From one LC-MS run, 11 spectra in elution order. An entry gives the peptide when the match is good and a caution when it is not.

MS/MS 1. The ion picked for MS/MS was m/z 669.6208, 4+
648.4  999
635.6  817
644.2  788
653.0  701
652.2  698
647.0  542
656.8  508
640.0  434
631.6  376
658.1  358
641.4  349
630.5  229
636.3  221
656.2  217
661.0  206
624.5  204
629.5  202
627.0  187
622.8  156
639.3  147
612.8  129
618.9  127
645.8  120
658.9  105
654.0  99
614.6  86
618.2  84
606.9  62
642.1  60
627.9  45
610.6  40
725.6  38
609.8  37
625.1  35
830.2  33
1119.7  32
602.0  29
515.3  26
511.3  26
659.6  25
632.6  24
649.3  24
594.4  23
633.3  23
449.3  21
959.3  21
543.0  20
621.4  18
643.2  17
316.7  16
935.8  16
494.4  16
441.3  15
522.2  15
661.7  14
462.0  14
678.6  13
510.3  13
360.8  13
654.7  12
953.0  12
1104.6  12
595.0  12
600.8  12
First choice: no confident match
Precursor neutral mass: 2674.454 Da

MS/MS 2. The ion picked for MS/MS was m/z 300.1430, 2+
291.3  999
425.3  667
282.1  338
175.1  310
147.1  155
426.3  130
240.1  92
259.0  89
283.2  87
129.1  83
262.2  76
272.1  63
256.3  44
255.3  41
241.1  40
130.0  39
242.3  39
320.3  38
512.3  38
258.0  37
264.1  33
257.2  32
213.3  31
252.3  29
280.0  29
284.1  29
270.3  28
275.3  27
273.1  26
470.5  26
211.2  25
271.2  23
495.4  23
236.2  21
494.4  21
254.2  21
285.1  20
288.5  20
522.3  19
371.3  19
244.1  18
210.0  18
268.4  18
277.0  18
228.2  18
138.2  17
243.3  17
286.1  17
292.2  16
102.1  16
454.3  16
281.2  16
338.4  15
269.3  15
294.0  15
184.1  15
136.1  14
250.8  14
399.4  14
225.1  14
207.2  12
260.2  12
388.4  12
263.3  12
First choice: no confident match
Precursor neutral mass: 598.271 Da

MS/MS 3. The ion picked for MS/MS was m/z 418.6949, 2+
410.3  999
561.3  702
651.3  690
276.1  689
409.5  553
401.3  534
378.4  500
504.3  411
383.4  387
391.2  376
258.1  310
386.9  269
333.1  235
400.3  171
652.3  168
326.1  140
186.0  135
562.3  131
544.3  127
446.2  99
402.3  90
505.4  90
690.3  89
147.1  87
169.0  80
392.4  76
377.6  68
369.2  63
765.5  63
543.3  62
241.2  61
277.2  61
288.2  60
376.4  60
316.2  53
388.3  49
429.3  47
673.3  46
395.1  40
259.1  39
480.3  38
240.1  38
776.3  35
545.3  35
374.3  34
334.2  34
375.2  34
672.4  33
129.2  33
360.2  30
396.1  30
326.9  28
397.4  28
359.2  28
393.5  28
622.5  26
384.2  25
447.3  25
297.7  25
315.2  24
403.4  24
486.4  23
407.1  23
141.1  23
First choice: ANM(+15.99)LDEK [80%] or NAM(+15.99)LDEK [15%]
Precursor neutral mass: 835.375 Da
Ion assignments (best match):
410.3  999 unknown
561.3  702 b5
651.3  690 y5
276.1  689 y2
409.5  553 p-H2O++
401.3  534 unknown
378.4  500 unknown
504.3  411 y4
383.4  387 y6++
391.2  376 y3
258.1  310 y2-H2O
386.9  269 unknown
333.1  235 b3
400.3  171 unknown
652.3  168 y5 isotope
326.1  140 y5++
186.0  135 b2
562.3  131 b5 isotope
544.3  127 b5-NH3
446.2  99 b4
402.3  90 unknown
505.4  90 y4 isotope
690.3  89 b6
147.1  87 y1
169.0  80 b2-NH3
392.4  76 y3 isotope
377.6  68 unknown
369.2  63 unknown
765.5  63 unknown
543.3  62 unknown
241.2  61 unknown
277.2  61 unknown
288.2  60 unknown
376.4  60 unknown
316.2  53 b3-NH3
388.3  49 unknown
429.3  47 b4-NH3
673.3  46 b6-NH3
395.1  40 unknown
259.1  39 unknown
480.3  38 unknown
240.1  38 unknown
776.3  35 unknown
545.3  35 b5-NH3 isotope
374.3  34 unknown
334.2  34 unknown
375.2  34 unknown
672.4  33 b6-H2O
129.2  33 y1-H2O
360.2  30 unknown
396.1  30 unknown
326.9  28 unknown
397.4  28 unknown
359.2  28 unknown
393.5  28 unknown
622.5  26 unknown
384.2  25 unknown
447.3  25 b4 isotope
297.7  25 unknown
315.2  24 b3-H2O
403.4  24 unknown
486.4  23 unknown
407.1  23 unknown
141.1  23 unknown

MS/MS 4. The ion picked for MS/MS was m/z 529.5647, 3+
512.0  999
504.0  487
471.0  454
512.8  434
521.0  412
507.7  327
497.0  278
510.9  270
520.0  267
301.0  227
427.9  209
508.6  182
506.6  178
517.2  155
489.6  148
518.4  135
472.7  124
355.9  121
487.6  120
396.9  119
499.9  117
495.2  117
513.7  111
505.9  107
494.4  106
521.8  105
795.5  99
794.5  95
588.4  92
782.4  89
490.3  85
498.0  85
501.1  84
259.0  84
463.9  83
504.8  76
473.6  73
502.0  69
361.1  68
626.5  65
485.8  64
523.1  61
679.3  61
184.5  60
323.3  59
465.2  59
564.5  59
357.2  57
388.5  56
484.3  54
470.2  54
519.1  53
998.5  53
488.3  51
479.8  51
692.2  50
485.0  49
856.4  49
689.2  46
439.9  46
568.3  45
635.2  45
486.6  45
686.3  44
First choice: not identified
Precursor neutral mass: 1585.672 Da

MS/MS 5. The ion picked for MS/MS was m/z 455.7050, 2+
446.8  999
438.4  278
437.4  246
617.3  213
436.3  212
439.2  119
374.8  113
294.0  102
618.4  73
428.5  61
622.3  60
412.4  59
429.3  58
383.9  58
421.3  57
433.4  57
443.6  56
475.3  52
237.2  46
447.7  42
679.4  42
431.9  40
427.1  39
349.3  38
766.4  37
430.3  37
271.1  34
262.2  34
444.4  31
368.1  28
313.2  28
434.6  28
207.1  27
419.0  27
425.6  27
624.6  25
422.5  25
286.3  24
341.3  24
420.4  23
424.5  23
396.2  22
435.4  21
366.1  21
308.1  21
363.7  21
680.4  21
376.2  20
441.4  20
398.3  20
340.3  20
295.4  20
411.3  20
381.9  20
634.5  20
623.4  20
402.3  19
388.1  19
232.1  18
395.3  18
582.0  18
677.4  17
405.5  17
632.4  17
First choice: SGSGWSSSR [95%]
Error: +1.5 ppm | Share of listed intensity explained: 39% | Precursor neutral mass: 909.395 Da
Ion assignments:
446.8  999 p-H2O++
438.4  278 unknown
437.4  246 unknown
617.3  213 unknown
436.3  212 y4
439.2  119 unknown
374.8  113 y7-H2O++
294.0  102 unknown
618.4  73 unknown
428.5  61 unknown
622.3  60 unknown
412.4  59 unknown
429.3  58 unknown
383.9  58 unknown
421.3  57 unknown
433.4  57 unknown
443.6  56 unknown
475.3  52 b5
237.2  46 unknown
447.7  42 unknown
679.4  42 y6
431.9  40 unknown
427.1  39 unknown
349.3  38 y3
766.4  37 y7
430.3  37 unknown
271.1  34 b4-H2O
262.2  34 y2
444.4  31 unknown
368.1  28 unknown
313.2  28 unknown
434.6  28 unknown
207.1  27 unknown
419.0  27 unknown
425.6  27 unknown
624.6  25 unknown
422.5  25 unknown
286.3  24 unknown
341.3  24 unknown
420.4  23 unknown
424.5  23 unknown
396.2  22 unknown
435.4  21 unknown
366.1  21 unknown
308.1  21 unknown
363.7  21 unknown
680.4  21 y6 isotope
376.2  20 unknown
441.4  20 unknown
398.3  20 unknown
340.3  20 unknown
295.4  20 unknown
411.3  20 unknown
381.9  20 unknown
634.5  20 unknown
623.4  20 unknown
402.3  19 unknown
388.1  19 unknown
232.1  18 unknown
395.3  18 unknown
582.0  18 unknown
677.4  17 unknown
405.5  17 unknown
632.4  17 unknown

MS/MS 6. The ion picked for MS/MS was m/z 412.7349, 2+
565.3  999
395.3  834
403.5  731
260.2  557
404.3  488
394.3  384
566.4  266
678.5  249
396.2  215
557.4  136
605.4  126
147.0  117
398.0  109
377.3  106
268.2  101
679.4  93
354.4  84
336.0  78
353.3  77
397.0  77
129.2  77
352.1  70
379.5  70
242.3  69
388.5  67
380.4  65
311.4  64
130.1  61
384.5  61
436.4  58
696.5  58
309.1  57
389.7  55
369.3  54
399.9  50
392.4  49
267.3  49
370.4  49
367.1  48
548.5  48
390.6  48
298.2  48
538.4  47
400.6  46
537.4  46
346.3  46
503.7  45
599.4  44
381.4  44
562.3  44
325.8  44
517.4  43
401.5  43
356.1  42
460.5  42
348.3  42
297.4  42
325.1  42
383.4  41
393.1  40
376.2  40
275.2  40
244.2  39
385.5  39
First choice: (-17.03)-QRPAEIK [65%] or anything else [35%]
Precursor neutral mass: 823.455 Da
Ion assignments:
565.3  999 b5
395.3  834 unknown
403.5  731 p-H2O++
260.2  557 y2
404.3  488 unknown
394.3  384 unknown
566.4  266 b5 isotope
678.5  249 b6
396.2  215 unknown
557.4  136 y5
605.4  126 unknown
147.0  117 y1
398.0  109 unknown
377.3  106 unknown
268.2  101 b2
679.4  93 b6 isotope
354.4  84 unknown
336.0  78 unknown
353.3  77 unknown
397.0  77 unknown
129.2  77 y1-H2O
352.1  70 unknown
379.5  70 unknown
242.3  69 y2-H2O
388.5  67 unknown
380.4  65 unknown
311.4  64 unknown
130.1  61 unknown
384.5  61 unknown
436.4  58 b4
696.5  58 y6-NH3
309.1  57 unknown
389.7  55 unknown
369.3  54 unknown
399.9  50 unknown
392.4  49 unknown
267.3  49 unknown
370.4  49 unknown
367.1  48 unknown
548.5  48 unknown
390.6  48 unknown
298.2  48 unknown
538.4  47 unknown
400.6  46 unknown
537.4  46 unknown
346.3  46 unknown
503.7  45 unknown
599.4  44 unknown
381.4  44 unknown
562.3  44 unknown
325.8  44 unknown
517.4  43 unknown
401.5  43 unknown
356.1  42 unknown
460.5  42 unknown
348.3  42 b3-NH3
297.4  42 unknown
325.1  42 unknown
383.4  41 unknown
393.1  40 unknown
376.2  40 unknown
275.2  40 unknown
244.2  39 unknown
385.5  39 unknown

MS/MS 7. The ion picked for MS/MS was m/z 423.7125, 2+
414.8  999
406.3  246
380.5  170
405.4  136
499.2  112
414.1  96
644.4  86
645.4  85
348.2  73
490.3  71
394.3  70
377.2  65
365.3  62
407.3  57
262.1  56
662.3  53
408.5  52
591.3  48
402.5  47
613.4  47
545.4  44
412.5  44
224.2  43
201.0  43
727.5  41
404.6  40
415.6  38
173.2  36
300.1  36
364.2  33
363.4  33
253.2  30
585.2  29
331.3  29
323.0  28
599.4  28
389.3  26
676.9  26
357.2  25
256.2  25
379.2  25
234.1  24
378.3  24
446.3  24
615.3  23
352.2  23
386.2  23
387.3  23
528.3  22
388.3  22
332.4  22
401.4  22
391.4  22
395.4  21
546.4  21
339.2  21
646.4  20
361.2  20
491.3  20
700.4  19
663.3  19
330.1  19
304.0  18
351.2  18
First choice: no confident match
Precursor neutral mass: 845.410 Da

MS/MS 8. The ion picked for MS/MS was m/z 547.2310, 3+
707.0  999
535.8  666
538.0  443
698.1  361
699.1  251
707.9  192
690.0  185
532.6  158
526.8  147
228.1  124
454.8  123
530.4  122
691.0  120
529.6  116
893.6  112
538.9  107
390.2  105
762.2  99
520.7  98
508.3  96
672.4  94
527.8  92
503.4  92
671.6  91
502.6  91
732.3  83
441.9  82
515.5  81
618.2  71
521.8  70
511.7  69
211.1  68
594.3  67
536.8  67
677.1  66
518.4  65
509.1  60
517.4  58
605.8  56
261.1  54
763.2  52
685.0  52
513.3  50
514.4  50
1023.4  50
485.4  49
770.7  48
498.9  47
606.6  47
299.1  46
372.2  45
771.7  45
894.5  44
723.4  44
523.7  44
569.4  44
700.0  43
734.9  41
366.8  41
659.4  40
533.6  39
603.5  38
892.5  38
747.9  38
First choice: no peptide assigned
Precursor neutral mass: 1638.671 Da

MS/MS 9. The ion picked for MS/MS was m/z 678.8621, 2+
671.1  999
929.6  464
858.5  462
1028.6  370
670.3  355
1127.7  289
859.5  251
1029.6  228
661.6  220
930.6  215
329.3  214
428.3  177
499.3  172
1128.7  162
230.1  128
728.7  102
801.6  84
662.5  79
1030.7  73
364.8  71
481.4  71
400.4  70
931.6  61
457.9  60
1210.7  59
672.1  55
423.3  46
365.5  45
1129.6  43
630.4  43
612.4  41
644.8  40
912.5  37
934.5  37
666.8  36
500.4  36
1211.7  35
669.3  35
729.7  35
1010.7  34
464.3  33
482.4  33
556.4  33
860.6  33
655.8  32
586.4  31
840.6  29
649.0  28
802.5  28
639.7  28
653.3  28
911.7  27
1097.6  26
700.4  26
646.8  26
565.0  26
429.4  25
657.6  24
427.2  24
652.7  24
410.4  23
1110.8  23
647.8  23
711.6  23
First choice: unassigned
Precursor neutral mass: 1355.710 Da

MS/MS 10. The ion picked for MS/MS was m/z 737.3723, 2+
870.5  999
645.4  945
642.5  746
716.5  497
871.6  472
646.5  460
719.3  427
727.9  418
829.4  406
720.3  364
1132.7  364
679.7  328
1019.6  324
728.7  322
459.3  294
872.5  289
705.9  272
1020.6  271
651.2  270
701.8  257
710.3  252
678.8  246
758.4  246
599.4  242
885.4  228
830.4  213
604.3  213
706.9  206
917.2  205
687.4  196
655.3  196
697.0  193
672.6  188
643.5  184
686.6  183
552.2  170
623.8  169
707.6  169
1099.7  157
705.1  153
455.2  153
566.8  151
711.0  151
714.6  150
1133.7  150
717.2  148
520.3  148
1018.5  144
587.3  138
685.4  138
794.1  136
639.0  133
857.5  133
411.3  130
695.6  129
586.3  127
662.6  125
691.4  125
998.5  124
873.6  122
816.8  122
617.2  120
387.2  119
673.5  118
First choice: DPELM(+15.99)NISVNGLR [80%] or anything else [20%]
Precursor neutral mass: 1472.730 Da
Ion assignments:
870.5  999 unknown
645.4  945 y6
642.5  746 unknown
716.5  497 b6
871.6  472 unknown
646.5  460 y6 isotope
719.3  427 unknown
727.9  418 p-H2O++
829.4  406 b7
720.3  364 unknown
1132.7  364 y10
679.7  328 unknown
1019.6  324 y9
728.7  322 unknown
459.3  294 y4
872.5  289 y8
705.9  272 unknown
1020.6  271 unknown
651.2  270 unknown
701.8  257 unknown
710.3  252 unknown
678.8  246 unknown
758.4  246 y7
599.4  242 unknown
885.4  228 unknown
830.4  213 b7 isotope
604.3  213 unknown
706.9  206 unknown
917.2  205 unknown
687.4  196 unknown
655.3  196 unknown
697.0  193 unknown
672.6  188 unknown
643.5  184 unknown
686.6  183 unknown
552.2  170 unknown
623.8  169 unknown
707.6  169 unknown
1099.7  157 unknown
705.1  153 unknown
455.2  153 b4
566.8  151 unknown
711.0  151 unknown
714.6  150 unknown
1133.7  150 y10 isotope
717.2  148 unknown
520.3  148 unknown
1018.5  144 unknown
587.3  138 unknown
685.4  138 unknown
794.1  136 unknown
639.0  133 unknown
857.5  133 unknown
411.3  130 unknown
695.6  129 unknown
586.3  127 unknown
662.6  125 unknown
691.4  125 unknown
998.5  124 b9-NH3
873.6  122 y8 isotope
816.8  122 unknown
617.2  120 unknown
387.2  119 unknown
673.5  118 unknown

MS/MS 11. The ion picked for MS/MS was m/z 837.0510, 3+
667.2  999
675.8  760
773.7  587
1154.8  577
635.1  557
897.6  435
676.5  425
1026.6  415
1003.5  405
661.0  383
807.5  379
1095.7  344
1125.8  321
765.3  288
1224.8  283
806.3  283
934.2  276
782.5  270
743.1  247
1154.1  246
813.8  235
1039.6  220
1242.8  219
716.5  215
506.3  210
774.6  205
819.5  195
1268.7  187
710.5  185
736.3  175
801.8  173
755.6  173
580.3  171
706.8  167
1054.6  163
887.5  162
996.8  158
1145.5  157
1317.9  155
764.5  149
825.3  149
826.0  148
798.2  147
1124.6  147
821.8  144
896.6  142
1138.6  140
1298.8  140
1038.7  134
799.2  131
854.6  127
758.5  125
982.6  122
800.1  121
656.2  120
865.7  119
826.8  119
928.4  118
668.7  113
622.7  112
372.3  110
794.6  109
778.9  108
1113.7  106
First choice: unidentified
Precursor neutral mass: 2508.131 Da

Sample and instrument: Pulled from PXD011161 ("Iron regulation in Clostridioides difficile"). The analysed material came from Clostridioides difficile 050-P50-2011. The sample: material: cells (cytoplasmic proteome); genotype: wild type; treatment: high iron; dose: 15 µM iron; time: exponential growth phase; medium: Clostridium difficile minimal medium (CDMM). The enzyme used for digestion was trypsin. How were the spectra acquired? On LTQ Orbitrap Elite, using CID. Low-resolution MS/MS; allow 0.5 m/z on fragment masses.